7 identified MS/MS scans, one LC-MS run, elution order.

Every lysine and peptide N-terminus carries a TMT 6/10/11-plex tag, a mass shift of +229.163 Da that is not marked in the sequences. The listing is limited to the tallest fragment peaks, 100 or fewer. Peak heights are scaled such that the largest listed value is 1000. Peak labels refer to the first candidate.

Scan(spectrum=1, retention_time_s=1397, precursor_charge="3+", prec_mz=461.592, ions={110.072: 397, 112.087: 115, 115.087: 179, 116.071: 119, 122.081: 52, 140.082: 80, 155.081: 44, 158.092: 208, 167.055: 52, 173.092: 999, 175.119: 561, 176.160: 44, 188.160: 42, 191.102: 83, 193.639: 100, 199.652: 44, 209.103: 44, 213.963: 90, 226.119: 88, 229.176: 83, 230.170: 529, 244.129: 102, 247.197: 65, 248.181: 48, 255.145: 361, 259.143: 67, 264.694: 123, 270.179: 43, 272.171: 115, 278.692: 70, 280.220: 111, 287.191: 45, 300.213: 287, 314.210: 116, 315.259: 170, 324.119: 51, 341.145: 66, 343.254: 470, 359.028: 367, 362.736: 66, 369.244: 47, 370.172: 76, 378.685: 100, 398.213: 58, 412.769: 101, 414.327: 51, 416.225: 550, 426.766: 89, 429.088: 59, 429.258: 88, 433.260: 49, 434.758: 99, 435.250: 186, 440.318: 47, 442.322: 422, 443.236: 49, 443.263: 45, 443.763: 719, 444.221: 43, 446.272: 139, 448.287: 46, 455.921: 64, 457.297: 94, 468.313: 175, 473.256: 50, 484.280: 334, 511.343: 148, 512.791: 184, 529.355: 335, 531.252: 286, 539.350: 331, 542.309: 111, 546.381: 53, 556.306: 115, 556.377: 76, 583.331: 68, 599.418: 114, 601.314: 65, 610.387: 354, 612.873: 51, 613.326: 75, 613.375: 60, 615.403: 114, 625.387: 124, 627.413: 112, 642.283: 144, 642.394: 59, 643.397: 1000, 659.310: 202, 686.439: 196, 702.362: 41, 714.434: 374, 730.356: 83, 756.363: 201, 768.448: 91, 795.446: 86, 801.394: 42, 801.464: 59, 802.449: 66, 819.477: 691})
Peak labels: 175.12 -> y1; 272.17 -> y2; 416.23 -> y4; 531.25 -> y5; 659.31 -> y6; 756.36 -> y7; 378.69 -> y7^2; 193.64 -> b1^2; 556.38 -> b3; 278.69 -> b3^2; 627.41 -> b4; 314.21 -> b4^2; 362.74 -> b5^2; 426.77 -> b6^2; 484.28 -> b7^2; 512.79 -> b8^2; 556.31 -> b9^2; 158.09 -> y1-NH3; 255.15 -> y2-NH3; 398.21 -> y4-H2O; 642.28 -> y6-NH3; 370.17 -> y7-NH3^2; 468.31 -> b2-NH3; 539.35 -> b3-NH3; 270.18 -> b3-NH3^2; 610.39 -> b4-NH3; 599.42 -> a4; 455.92 -> precursor-NH3^3; 341.15 -> PQD internal; 112.09 -> immonium R-NH3; 230.17 -> intact tag
Candidate sequences:
1. RVAAPQDGSPR, 0.99
Another precursor seems to contribute: NEAGEAHASIR [z=3] - 446.27 -> y4; 473.26 -> b2; 583.33 -> y5; 601.31 -> b4; 730.36 -> b5; 801.39 -> b6

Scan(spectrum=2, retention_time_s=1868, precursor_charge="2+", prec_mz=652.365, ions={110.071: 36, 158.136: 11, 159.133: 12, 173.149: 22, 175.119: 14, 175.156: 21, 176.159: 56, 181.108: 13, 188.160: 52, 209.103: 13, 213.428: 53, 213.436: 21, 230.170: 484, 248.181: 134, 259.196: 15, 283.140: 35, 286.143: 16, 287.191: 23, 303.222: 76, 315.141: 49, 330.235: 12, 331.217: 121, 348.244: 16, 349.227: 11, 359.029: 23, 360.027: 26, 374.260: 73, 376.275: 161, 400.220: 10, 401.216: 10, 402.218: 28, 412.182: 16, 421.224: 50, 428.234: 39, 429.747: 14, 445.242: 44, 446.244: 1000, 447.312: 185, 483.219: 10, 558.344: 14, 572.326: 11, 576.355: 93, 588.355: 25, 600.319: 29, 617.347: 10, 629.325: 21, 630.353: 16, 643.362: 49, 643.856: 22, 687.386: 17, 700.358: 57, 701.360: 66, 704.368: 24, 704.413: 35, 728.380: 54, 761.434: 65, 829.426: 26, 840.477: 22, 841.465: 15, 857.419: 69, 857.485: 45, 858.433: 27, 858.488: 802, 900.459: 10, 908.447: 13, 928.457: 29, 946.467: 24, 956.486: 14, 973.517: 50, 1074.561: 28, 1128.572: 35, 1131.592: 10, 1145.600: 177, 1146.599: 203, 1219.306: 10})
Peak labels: 376.28 -> y1; 447.31 -> y2; 576.36 -> y3; 704.41 -> y4; 761.43 -> y5; 858.49 -> y6; 429.75 -> y6^2; 973.52 -> y7; 331.22 -> b1; 446.24 -> b2; 600.32 -> b4; 728.38 -> b5; 857.42 -> b6; 928.46 -> b7; 558.34 -> y3-H2O; 687.39 -> y4-NH3; 840.48 -> y6-H2O; 841.47 -> y6-NH3; 956.49 -> y7-NH3; 428.23 -> b2-H2O; 303.22 -> a1; 572.33 -> a4; 829.43 -> a6; 900.46 -> a7; 643.36 -> precursor-H2O^2; 643.86 -> precursor-NH3^2; 283.14 -> PGQ internal; 412.18 -> PGQE internal; 483.22 -> PGQEA internal; 230.17 -> intact tag
Candidate sequences:
1. TDPGQEAK, 0.99

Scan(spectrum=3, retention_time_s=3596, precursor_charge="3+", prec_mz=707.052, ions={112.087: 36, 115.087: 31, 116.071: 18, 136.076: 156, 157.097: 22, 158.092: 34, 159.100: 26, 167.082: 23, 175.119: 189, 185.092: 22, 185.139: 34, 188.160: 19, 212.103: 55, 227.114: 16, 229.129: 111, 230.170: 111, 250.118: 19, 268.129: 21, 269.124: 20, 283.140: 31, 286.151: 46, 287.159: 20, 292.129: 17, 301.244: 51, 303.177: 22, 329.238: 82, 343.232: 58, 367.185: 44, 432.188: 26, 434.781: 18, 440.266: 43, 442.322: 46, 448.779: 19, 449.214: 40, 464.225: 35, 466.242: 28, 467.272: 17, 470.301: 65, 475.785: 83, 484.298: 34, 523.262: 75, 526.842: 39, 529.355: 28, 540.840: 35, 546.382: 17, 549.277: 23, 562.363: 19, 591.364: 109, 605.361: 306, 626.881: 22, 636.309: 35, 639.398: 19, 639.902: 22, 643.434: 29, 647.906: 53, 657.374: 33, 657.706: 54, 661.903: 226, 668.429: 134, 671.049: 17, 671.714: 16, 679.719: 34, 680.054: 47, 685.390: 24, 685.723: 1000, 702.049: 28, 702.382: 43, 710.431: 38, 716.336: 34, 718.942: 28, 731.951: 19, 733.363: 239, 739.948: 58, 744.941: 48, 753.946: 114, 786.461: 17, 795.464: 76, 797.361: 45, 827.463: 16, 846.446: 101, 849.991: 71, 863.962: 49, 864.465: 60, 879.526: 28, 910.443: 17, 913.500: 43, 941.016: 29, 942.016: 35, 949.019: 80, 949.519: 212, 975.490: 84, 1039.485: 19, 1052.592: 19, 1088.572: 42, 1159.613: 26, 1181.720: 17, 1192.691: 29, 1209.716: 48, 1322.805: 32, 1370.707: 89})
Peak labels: 175.12 -> y1; 303.18 -> y2; 466.24 -> y3; 797.36 -> y6; 910.44 -> y7; 1039.49 -> y8; 329.24 -> b1; 442.32 -> b2; 529.36 -> b3; 343.23 -> b4^2; 448.78 -> b6^2; 484.30 -> b7^2; 540.84 -> b8^2; 1209.72 -> b9; 605.36 -> b9^2; 1322.81 -> b10; 661.90 -> b10^2; 710.43 -> b11^2; 753.95 -> b12^2; 827.46 -> b13^2; 158.09 -> y1-NH3; 286.15 -> y2-NH3; 449.21 -> y3-NH3; 549.28 -> y4-CH4SO; 636.31 -> y5-CH4SO; 733.36 -> y6-CH4SO; 846.45 -> y7-CH4SO; 975.49 -> y8-CH4SO; 1088.57 -> y9-CH4SO; 1159.61 -> y10-CH4SO; 1370.71 -> y12-CH4SO; 668.43 -> b4-NH3; 879.53 -> b6-NH3; 440.27 -> b6-NH3^2; 475.79 -> b7-NH3^2; 1192.69 -> b9-NH3; 744.94 -> b12-H2O^2; 301.24 -> a1; 1181.72 -> a9; 685.72 -> precursor-CH4SO^3; 283.14 -> PNA internal; 112.09 -> immonium R-NH3; 136.08 -> immonium Y; 230.17 -> intact tag
Candidate sequences:
1. VLSRPNALELPSM(+15.99)YQR, 0.99

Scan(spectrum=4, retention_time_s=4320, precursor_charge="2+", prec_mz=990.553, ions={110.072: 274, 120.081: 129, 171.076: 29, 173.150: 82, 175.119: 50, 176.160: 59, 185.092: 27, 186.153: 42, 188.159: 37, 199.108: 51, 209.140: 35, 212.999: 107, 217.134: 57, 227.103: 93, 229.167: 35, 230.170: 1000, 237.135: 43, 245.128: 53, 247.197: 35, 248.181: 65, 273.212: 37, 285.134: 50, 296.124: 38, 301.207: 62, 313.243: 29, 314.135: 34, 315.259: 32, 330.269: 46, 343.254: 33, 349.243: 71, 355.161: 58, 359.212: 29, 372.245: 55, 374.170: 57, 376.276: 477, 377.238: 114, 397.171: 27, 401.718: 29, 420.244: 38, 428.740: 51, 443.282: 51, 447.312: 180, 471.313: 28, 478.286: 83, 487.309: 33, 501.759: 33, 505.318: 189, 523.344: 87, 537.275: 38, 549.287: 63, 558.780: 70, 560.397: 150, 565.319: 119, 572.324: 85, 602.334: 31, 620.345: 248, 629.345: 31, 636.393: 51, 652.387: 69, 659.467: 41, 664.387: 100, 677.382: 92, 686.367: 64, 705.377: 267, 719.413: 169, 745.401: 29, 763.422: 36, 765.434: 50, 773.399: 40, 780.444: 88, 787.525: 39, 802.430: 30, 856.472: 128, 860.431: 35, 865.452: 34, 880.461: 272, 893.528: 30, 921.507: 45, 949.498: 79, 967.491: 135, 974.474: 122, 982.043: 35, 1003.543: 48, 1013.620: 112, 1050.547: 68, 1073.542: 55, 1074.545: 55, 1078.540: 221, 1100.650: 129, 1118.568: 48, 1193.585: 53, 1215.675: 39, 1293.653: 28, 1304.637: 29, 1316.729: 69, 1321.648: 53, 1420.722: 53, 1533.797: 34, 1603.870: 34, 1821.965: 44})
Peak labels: 376.28 -> y1; 447.31 -> y2; 560.40 -> y3; 659.47 -> y4; 787.53 -> y5; 1013.62 -> y7; 1100.65 -> y8; 1215.68 -> y9; 1316.73 -> y10; 1603.87 -> y13; 377.24 -> b1; 478.29 -> b2; 565.32 -> b3; 664.39 -> b4; 765.43 -> b5; 880.46 -> b6; 967.49 -> b7; 1193.59 -> b9; 1321.65 -> b10; 1420.72 -> b11; 1533.80 -> b12; 349.24 -> a1; 636.39 -> a4; 1293.65 -> a10; 982.04 -> precursor-NH3^2; 296.12 -> SPE-H2O internal; 314.14 -> SPE internal; 355.16 -> PEQ internal; 120.08 -> immonium F; 230.17 -> intact tag
Candidate sequences:
1. FTSVTDSPEQVLAK, 0.99
Another precursor seems to contribute: AAAEGGSSNVFSM(+15.99)FDQTQIQEFK [z=3] - 372.25 -> b2; 443.28 -> b3; 523.34 -> y2; 572.32 -> b4; 629.35 -> b5; 652.39 -> y3; 686.37 -> b6; 773.40 -> b7; 780.44 -> y4; 860.43 -> b8; 893.53 -> y5; 974.47 -> b9; 1073.54 -> b10

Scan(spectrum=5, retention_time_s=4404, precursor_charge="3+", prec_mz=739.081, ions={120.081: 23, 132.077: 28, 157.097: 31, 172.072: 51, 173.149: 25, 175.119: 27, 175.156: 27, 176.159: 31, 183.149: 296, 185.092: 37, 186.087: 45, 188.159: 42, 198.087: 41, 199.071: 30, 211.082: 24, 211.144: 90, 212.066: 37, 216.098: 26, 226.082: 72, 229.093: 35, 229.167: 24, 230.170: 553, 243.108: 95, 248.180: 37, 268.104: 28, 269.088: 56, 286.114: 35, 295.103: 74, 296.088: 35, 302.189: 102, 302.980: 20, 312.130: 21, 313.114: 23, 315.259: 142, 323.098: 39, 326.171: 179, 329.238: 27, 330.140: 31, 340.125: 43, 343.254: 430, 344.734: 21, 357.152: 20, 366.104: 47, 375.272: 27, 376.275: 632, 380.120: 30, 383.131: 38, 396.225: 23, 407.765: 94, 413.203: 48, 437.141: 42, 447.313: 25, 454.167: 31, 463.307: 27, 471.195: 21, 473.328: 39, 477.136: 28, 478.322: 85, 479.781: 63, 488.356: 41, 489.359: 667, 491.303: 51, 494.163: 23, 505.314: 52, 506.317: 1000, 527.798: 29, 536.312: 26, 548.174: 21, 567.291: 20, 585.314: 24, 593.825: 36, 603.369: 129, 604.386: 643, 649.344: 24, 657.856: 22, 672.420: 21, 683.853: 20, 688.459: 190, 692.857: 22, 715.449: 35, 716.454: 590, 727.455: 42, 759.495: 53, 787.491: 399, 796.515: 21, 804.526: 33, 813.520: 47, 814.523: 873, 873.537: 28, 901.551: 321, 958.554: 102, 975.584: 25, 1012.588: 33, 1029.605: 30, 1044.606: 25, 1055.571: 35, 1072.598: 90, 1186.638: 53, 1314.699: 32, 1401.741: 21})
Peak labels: 376.28 -> y1; 489.36 -> y2; 604.39 -> y3; 814.52 -> y5; 407.77 -> y5^2; 1029.61 -> y7; 343.25 -> b1; 506.32 -> b2; 603.37 -> b3; 716.45 -> b4; 787.49 -> b5; 958.55 -> b7; 1072.60 -> b8; 1186.64 -> b9; 1314.70 -> b10; 1401.74 -> b11; 796.52 -> y5-H2O; 1012.59 -> y7-NH3; 649.34 -> y10-NH3^2; 1055.57 -> b8-NH3; 315.26 -> a1; 478.32 -> a2; 688.46 -> a4; 759.50 -> a5; 1044.61 -> a8; 157.10 -> SP-CO internal; 172.07 -> NG internal; 183.15 -> PI-CO internal; 185.09 -> SP internal; 186.09 -> AN internal; 198.09 -> QS-H2O internal; 211.14 -> PI internal; 216.10 -> QS internal; 229.09 -> NN internal; 243.11 -> NQ internal; 286.11 -> NGN internal; 312.13 -> NQS-H2O internal; 326.17 -> PID internal; 330.14 -> NQS internal; 357.15 -> NNQ internal; 396.23 -> PIAN internal; 413.20 -> SPID internal; 567.29 -> PIANGN internal; 230.17 -> intact tag
Candidate sequences:
1. LYPIANGNNQSPIDIK, 0.99

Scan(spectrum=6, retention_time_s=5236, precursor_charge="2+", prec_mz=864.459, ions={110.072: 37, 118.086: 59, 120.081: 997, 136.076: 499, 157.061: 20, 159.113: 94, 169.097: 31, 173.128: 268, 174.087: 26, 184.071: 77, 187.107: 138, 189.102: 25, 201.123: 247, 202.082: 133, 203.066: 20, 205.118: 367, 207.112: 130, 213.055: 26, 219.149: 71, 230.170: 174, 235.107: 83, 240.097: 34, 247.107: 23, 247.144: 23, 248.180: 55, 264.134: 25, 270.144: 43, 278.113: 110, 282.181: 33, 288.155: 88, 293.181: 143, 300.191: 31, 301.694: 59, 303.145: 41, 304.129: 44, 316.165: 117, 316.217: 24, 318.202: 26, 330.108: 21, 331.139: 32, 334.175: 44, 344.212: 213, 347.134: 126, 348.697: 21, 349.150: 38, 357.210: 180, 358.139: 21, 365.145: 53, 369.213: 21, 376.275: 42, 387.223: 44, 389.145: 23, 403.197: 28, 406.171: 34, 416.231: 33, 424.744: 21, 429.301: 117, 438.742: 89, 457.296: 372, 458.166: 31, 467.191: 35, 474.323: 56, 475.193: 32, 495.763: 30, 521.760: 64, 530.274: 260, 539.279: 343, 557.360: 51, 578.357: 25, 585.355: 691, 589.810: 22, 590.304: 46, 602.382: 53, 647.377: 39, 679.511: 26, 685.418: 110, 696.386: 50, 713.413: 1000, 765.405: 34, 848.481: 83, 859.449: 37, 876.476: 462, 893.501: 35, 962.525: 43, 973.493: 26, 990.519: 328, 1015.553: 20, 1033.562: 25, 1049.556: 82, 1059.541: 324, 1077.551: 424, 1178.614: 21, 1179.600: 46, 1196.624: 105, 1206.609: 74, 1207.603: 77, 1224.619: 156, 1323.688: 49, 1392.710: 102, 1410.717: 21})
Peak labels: 118.09 -> y1; 205.12 -> y2; 318.20 -> y3; 344.21 -> b1; 457.30 -> b2; 585.36 -> b3; 713.41 -> b4; 876.48 -> b5; 990.52 -> b6; 1077.55 -> b7; 1224.62 -> b8; 1323.69 -> b9; 1410.72 -> b10; 187.11 -> y2-H2O; 300.19 -> y3-H2O; 387.22 -> y4-H2O; 696.39 -> b4-NH3; 859.45 -> b5-NH3; 973.49 -> b6-NH3; 1059.54 -> b7-H2O; 1206.61 -> b8-H2O; 1207.60 -> b8-NH3; 1392.71 -> b10-H2O; 316.22 -> a1; 429.30 -> a2; 557.36 -> a3; 685.42 -> a4; 848.48 -> a5; 962.53 -> a6; 1049.56 -> a7; 1196.62 -> a8; 173.13 -> SL-CO internal; 174.09 -> NS-CO internal; 184.07 -> NS-H2O internal; 201.12 -> SL internal; 202.08 -> NS internal; 207.11 -> SF-CO internal; 219.15 -> FV-CO internal; 235.11 -> SF internal; 247.14 -> FV internal; 270.14 -> SLS-H2O internal; 278.11 -> YN internal; 288.16 -> SLS internal; 316.17 -> SFV-H2O internal; 331.14 -> NSF-H2O internal; 334.18 -> SFV internal; 347.13 -> YNS-H2O internal; 349.15 -> NSF internal; 365.15 -> YNS internal; 406.17 -> QYN internal; 120.08 -> immonium F; 136.08 -> immonium Y; 230.17 -> intact tag
Candidate sequences:
1. NIQQYNSFVSLSV, 0.99

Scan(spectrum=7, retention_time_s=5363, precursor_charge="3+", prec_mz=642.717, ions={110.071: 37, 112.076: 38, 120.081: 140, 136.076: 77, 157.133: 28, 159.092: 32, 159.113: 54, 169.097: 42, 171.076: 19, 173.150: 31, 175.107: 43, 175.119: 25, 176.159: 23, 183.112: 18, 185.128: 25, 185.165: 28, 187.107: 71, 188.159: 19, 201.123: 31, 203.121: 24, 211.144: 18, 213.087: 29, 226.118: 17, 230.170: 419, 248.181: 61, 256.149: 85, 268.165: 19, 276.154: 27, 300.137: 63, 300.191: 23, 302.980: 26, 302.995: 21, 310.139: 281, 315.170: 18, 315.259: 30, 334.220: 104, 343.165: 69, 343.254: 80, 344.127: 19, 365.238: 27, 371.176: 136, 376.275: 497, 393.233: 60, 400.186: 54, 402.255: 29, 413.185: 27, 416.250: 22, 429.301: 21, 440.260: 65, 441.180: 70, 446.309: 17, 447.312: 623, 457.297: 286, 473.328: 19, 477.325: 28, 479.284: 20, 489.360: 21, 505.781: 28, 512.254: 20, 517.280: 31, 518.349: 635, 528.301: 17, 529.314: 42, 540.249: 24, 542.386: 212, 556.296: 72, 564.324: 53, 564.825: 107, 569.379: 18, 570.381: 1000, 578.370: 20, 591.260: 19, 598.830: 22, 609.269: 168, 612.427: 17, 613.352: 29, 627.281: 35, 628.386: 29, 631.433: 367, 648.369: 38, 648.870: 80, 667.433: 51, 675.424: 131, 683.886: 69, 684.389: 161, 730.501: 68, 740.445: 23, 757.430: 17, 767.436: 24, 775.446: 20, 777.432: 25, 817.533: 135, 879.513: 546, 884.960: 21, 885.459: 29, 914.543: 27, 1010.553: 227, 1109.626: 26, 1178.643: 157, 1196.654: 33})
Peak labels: 376.28 -> y1; 447.31 -> y2; 518.35 -> y3; 631.43 -> y4; 730.50 -> y5; 817.53 -> y6; 343.25 -> b1; 457.30 -> b2; 570.38 -> b3; 667.43 -> b4; 879.51 -> b6; 1010.55 -> b7; 1109.63 -> b8; 1196.65 -> b9; 1178.64 -> b9-H2O; 315.26 -> a1; 429.30 -> a2; 542.39 -> a3; 157.13 -> LA-CO internal; 159.11 -> VS-CO internal; 169.10 -> VS-H2O internal; 185.13 -> LA internal; 187.11 -> VS internal; 211.14 -> IP internal; 213.09 -> PD internal; 300.19 -> SVL internal; 310.14 -> PPD internal; 344.13 -> PDM internal; 441.18 -> PPDM internal; 540.25 -> PPDMV internal; 627.28 -> PPDMVS internal; 230.17 -> intact tag
Candidate sequences:
1. INIPPDMVSVLAAK, 0.99

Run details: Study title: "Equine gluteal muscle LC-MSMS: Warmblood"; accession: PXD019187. Species sampled: Equus caballus. Snap-frozen gluteal muscle in RIPA buffer; FASP trypsin digest; C18 desalting; TMT10 labelling, pooled; OFFGEL fractionation into 12 fractions; EASY-nLC 1200 C18 nano-LC; Q Exactive HF-X, top 20 HCD. Conditions of this sample: strain: Warmblood; material: gluteus medius muscle; mixed groups: myofibrillar myopathy and control horses in one TMT10 set; extract: RIPA buffer protein extract, tryptic peptides. Proteins were proteolysed with trypsin.